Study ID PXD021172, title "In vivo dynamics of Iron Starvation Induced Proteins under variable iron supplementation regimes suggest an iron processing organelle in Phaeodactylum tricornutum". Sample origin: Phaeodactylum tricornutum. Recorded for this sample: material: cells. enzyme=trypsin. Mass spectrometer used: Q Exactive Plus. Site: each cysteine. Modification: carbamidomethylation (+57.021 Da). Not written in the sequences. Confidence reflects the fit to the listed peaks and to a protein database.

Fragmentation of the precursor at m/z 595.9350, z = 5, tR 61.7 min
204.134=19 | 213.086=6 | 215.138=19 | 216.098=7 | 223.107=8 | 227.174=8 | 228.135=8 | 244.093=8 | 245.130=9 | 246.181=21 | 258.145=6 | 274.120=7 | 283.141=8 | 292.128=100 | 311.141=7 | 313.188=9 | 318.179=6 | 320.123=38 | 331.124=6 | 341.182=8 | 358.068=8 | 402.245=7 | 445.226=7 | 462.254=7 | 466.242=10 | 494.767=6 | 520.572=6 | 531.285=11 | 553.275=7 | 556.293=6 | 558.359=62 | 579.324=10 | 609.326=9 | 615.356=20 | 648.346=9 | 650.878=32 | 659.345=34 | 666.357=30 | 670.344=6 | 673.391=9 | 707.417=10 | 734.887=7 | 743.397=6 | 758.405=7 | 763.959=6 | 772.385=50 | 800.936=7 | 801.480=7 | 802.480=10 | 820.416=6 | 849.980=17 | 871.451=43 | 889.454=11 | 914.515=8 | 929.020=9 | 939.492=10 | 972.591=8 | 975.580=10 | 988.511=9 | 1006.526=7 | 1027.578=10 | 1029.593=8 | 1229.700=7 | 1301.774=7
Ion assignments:
213.086 internal DP
215.138 b2+
216.098 internal SAG
227.174 internal LL
228.135 internal NL
244.093 internal AGD
246.181 y2+
313.188 internal PSK
331.124 internal SAGD
341.182 internal KDP
445.226 b9-H2O++
466.242 b4+
494.767 b10-H2O++
558.359 y5+
579.324 b5+
615.356 y11++
648.346 b6-H2O+
650.878 y12++
659.345 b14-NH3++
666.357 b6+
673.391 y6+
707.417 y13++
763.959 y14++
801.480 y7+
849.980 y16++
889.454 b9-H2O+
929.020 y18++
988.511 b10-H2O+
1006.526 b10+
1029.593 y9+
1229.700 y11+
Proposed peptide: ITHNLSPGSVISAGDLLASLDLKDPSKVK
ID confidence: 99%
Elemental formula: C131H223N35O43; Calculated monoisotopic mass: 2974.6339 Da; Mass error: +1.6 ppm; Share of listed intensity explained: 47%; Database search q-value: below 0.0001; Source protein: Acetyl-coa carboxylase (ACC1, B7G7S4); Protein positions: 776-804; Order not fixed by the main ion series: I1-T2, H3-N4, P7-V10, S12-A13, G14-D15, S19-L20, D21-L22, P25-K27, V28-K29